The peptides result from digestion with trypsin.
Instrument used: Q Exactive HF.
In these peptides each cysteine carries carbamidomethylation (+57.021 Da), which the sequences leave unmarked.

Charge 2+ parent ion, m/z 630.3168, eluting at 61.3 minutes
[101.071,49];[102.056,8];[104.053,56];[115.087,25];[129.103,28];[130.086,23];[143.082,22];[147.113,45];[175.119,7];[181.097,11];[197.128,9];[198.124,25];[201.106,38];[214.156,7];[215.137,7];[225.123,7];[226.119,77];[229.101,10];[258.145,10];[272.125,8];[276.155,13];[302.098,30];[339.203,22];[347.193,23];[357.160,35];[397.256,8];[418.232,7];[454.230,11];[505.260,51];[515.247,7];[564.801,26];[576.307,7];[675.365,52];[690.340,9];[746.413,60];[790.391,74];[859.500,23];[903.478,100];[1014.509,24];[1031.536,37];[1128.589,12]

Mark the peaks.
[(147.113, "y1"), (276.155, "y2"), (347.193, "y3"), (418.232, "y4"), (505.260, "y5"), (675.365, "y7"), (790.391, "y8"), (903.478, "y9"), (1031.536, "y10"), (1128.589, "y11"), (564.801, "y11^2"), (229.101, "b2"), (357.160, "b3"), (129.103, "y1-18"), (130.086, "y1-17"), (258.145, "y2-18"), (1014.509, "y10-17"), (201.106, "a2"), (198.124, "int(PQ-28)"), (226.119, "int(PQ)"), (339.203, "int(PQL)"), (454.230, "int(PQLD)"), (101.071, "immonium Q"), (102.056, "immonium E"), (104.053, "immonium M")]

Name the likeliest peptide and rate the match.
MPQLDGISAAEK (99%)
Likely interfering peptide: AAEELGINISSR/2 at m/z 630.33, with b2 143.082, y1 175.119, b3 272.125, y5 576.307, y7 746.413, y8 859.500